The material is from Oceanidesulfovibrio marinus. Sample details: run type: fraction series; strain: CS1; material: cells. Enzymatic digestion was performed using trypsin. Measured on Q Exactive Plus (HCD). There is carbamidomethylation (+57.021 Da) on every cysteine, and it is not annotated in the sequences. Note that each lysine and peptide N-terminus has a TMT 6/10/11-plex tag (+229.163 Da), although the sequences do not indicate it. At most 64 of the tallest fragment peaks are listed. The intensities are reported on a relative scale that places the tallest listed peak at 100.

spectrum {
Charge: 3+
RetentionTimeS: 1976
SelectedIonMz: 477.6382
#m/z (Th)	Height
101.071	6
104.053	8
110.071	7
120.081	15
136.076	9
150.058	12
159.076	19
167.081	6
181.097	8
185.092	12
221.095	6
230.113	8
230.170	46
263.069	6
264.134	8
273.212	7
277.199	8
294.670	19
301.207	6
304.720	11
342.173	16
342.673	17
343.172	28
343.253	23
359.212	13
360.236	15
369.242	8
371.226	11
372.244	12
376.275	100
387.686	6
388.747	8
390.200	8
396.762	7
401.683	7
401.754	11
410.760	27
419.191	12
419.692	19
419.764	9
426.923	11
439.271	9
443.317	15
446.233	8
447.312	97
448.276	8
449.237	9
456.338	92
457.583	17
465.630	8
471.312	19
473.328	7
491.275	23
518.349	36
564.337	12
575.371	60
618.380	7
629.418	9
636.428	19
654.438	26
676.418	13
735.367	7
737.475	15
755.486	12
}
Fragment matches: TG internal (159.076) | TGA internal (230.113) | cleaved tag (230.170) | b1 (343.253) | y1 (376.275) | y2 (447.312) | b2 (456.338) | y3 (518.349) | y4 (575.371) | b4-H2O (636.428) | b4 (654.438) | y5 (676.418) | b5-H2O (737.475) | b5 (755.486)
Ranked matches: {"IIPTTTGAAK": 0.99}
Mods: only the fixed ones | Chemical formula: C59[13C]8H117N13[15N]2O18 | Explained intensity: 50% | Bond coverage: 8 of 9 | Protein match: Glyceraldehyde-3-phosphate dehydrogenase (gap, A0A6P1ZJK8) | Residues: 208-217 | Protein's organism: Oceanidesulfovibrio marinus | Neutral mass: 1429.893 Da | Cleavage: one end was not made by the enzyme | Stretches of unproven order: P3-T4